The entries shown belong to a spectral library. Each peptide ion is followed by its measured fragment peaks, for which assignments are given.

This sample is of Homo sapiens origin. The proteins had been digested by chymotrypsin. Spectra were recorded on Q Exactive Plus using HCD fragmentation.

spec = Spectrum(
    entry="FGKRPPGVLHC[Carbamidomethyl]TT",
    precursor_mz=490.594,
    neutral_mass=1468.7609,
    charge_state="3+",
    ms2=[(102.055, 3, "y1-H2O"), (110.071, 46, "immonium H"), (120.066, 8, "y1"), (120.081, 100, "immonium F"), (129.102, 14), (133.043, 28, "immonium C(cam)"), (171.076, 9), (177.102, 6, "a2"), (178.053, 6), (203.102, 10, "y2-H2O"), (205.097, 5, "b2"), (210.025, 4), (221.113, 10, "y2"), (234.090, 5, "int C[Carbamidomethyl]T-CO"), (262.085, 7, "int C[Carbamidomethyl]T"), (272.124, 6), (279.133, 3), (354.551, 6), (363.133, 3, "y3-H2O"), (363.881, 13), (369.557, 12), (381.143, 6, "y3"), (386.889, 26), (405.895, 4), (407.893, 20), (414.568, 4), (417.223, 6), (420.247, 4, "b8(2+)"), (420.570, 16), (435.573, 7), (441.575, 5), (444.904, 4), (450.907, 3), (454.253, 14), (457.788, 7), (462.793, 7), (471.783, 13), (476.790, 16, "b9(2+)"), (518.199, 5, "y4"), (522.807, 4), (523.300, 3), (531.321, 35), (536.319, 3), (537.800, 3), (545.319, 57, "b10(2+)"), (551.798, 10), (553.829, 4), (556.818, 4), (569.291, 4, "y10(2+)"), (579.821, 4), (593.319, 3), (602.328, 6), (607.347, 7), (607.839, 3), (611.338, 6), (625.332, 7, "b11(2+)"), (633.346, 5, "y11(2+)"), (661.851, 22, "y12(2+)"), (701.373, 3), (805.502, 7), (839.482, 5, "b8"), (924.579, 5, "a9"), (942.554, 5), (952.573, 17, "b9")]
)
Match confidence: 99%

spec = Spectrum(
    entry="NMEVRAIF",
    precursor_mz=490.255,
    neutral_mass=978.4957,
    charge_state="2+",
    ms2=[(102.055, 8, "immonium E"), (104.053, 22, "immonium M"), (110.072, 13), (120.081, 66, "immonium F"), (125.071, 6), (129.102, 30), (132.102, 5), (133.032, 6), (136.076, 9), (150.058, 12), (153.066, 16), (157.133, 6, "int AI-CO"), (159.058, 5), (159.092, 5), (165.054, 4), (166.086, 48, "y1"), (170.092, 74), (171.076, 5), (173.074, 3), (177.102, 11), (182.081, 7), (185.129, 5, "int AI"), (185.165, 4), (188.071, 15), (199.180, 3), (201.070, 5), (201.123, 7), (205.097, 7), (218.096, 42, "a2"), (219.079, 4), (229.064, 11, "b2-NH3"), (246.091, 19, "b2"), (279.170, 3, "y2"), (299.069, 4), (316.096, 3), (341.080, 10), (375.134, 9, "b3"), (385.220, 5, "int EVR"), (397.759, 3), (412.302, 5), (438.226, 7), (456.255, 5, "int EVRA"), (473.228, 3), (475.802, 8), (506.309, 15, "y4"), (541.345, 5), (569.345, 6), (605.377, 63, "y5"), (630.307, 6, "b5"), (667.285, 4), (673.349, 6, "a6"), (684.309, 7, "b6-NH3"), (700.378, 3), (701.336, 15, "b6"), (716.410, 16, "y6-H2O"), (734.420, 100, "y6"), (755.383, 3), (769.402, 4), (786.431, 9, "a7"), (787.424, 3), (797.403, 4, "b7-NH3"), (814.421, 9, "b7"), (865.460, 9, "y7"), (875.442, 21)]
)
Match confidence: 99%

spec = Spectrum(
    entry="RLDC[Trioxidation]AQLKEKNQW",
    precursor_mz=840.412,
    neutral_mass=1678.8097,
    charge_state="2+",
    ms2=[(110.072, 14), (129.102, 30), (178.053, 13), (210.025, 22), (229.154, 10), (240.134, 8), (243.109, 27, "int NQ"), (266.161, 8), (270.192, 28, "b2"), (315.144, 20, "y2-H2O"), (316.128, 16, "y2-NH3"), (333.156, 12, "y2"), (367.209, 15, "b3-H2O"), (385.219, 100, "b3"), (428.261, 61), (430.169, 9, "y3-NH3"), (447.198, 12, "y3"), (454.239, 13), (525.277, 98), (536.213, 37, "b4"), (575.294, 30, "y4"), (579.256, 17, "a5"), (607.250, 57, "b5"), (611.312, 7), (624.275, 19), (628.340, 13), (647.860, 18), (654.817, 11), (656.828, 7), (665.333, 9, "b11-H2O(2+)"), (665.828, 11, "b11-NH3(2+)"), (674.337, 27, "b11(2+)"), (682.851, 18), (697.367, 9), (704.335, 29, "y5"), (711.358, 15), (724.388, 11), (729.852, 12, "b12-NH3(2+)"), (735.307, 43, "b6"), (738.366, 28, "b12(2+)"), (741.425, 10), (747.368, 12), (766.414, 9), (775.388, 29), (799.421, 12), (815.400, 15, "y6-NH3"), (817.906, 10), (823.388, 8), (831.396, 13), (831.903, 42, "prec-NH3(2+)"), (832.423, 74, "y6"), (848.391, 34, "b7"), (865.492, 9), (928.489, 9, "y7-NH3"), (945.514, 36, "y7"), (1056.546, 18, "y8-NH3"), (1073.573, 18, "y8"), (1087.512, 8, "b9-H2O"), (1105.529, 22, "b9"), (1144.611, 14, "y9"), (1233.623, 16, "b10"), (1295.602, 17, "y10"), (1347.668, 8, "b11"), (1415.710, 14)]
)
Match confidence: 90%

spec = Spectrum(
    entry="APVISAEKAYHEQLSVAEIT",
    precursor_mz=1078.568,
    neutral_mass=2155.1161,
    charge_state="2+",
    ms2=[(106.944, 5), (110.072, 5, "immonium H"), (129.102, 11), (136.075, 6, "immonium Y"), (141.102, 8, "a2"), (169.097, 19, "b2"), (169.133, 6, "int PV-CO"), (197.129, 10, "int PV"), (201.086, 6, "int AE"), (210.025, 7), (215.139, 5, "y2-H2O"), (229.155, 9), (233.150, 6, "y2"), (268.166, 45, "b3"), (310.213, 8, "int PVI"), (314.171, 6, "int AEI"), (337.186, 5), (353.256, 17, "a4"), (381.250, 21, "b4"), (387.188, 10, "int SVAE"), (450.273, 5, "b5-H2O"), (468.284, 13, "b5"), (500.269, 6), (668.364, 11, "b7"), (712.861, 21, "b13(2+)"), (755.405, 8), (769.406, 31, "b14(2+)"), (796.449, 5, "b8"), (803.916, 35, "b15-H2O(2+)"), (812.917, 38, "b15(2+)"), (823.432, 5), (839.436, 7), (840.461, 100), (848.457, 11), (848.946, 8), (853.450, 29, "b16-H2O(2+)"), (862.458, 19, "b16(2+)"), (867.481, 10, "b9"), (888.971, 11, "b17-H2O(2+)"), (889.461, 7, "b17-NH3(2+)"), (894.429, 6), (897.974, 36, "b17(2+)"), (926.964, 5), (927.472, 6), (948.489, 8), (953.485, 10, "b18-H2O(2+)"), (962.496, 68, "b18(2+)"), (999.489, 7), (1019.033, 18, "b19(2+)"), (1030.563, 12, "b10"), (1069.545, 9, "prec-H2O(2+)"), (1126.574, 5, "y10"), (1157.541, 8), (1167.610, 13, "b11"), (1256.638, 11), (1296.651, 11, "b12"), (1414.674, 6), (1424.684, 8), (1456.692, 5), (1537.816, 11, "b14"), (1538.793, 5), (1543.706, 7), (1544.730, 5), (1656.797, 9)]
)
Match confidence: 99%

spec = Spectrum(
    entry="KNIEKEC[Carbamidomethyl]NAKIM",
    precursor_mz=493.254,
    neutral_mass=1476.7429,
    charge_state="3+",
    ms2=[(102.055, 4, "immonium E"), (104.053, 11, "immonium M"), (110.071, 14), (120.081, 5), (129.066, 4), (129.102, 100), (133.032, 8), (136.076, 8), (150.058, 28, "y1"), (166.052, 5), (169.060, 4), (173.128, 4), (186.087, 4), (200.139, 15), (201.124, 5), (213.087, 6), (226.119, 7, "b2-NH3"), (228.134, 6), (231.124, 8), (240.134, 7), (263.142, 8, "y2"), (340.687, 4), (345.664, 8), (354.669, 40), (395.203, 5), (425.267, 4), (434.280, 8), (437.896, 4), (463.739, 8), (463.993, 4), (468.245, 4, "b4-NH3"), (471.590, 5), (472.264, 4), (483.746, 11), (485.266, 4, "b4"), (487.250, 5, "prec-H2O(3+)"), (487.578, 12, "prec-NH3(3+)"), (496.251, 32), (497.247, 4, "y8(2+)"), (544.260, 4, "b9(2+)"), (556.383, 6), (587.305, 3), (599.796, 5, "b10-NH3(2+)"), (600.807, 6), (607.338, 4), (608.308, 13, "b10(2+)"), (611.277, 24), (618.307, 4, "y10(2+)"), (639.424, 5), (640.380, 3), (642.865, 4), (656.348, 5, "b11-NH3(2+)"), (657.419, 6), (664.855, 5, "b11(2+)"), (675.334, 7, "y11(2+)"), (690.319, 5), (708.330, 51), (709.323, 6), (736.355, 6, "y6"), (768.465, 4), (771.475, 9), (822.374, 5), (973.483, 4), (1087.520, 7, "b9")]
)
Match confidence: 99%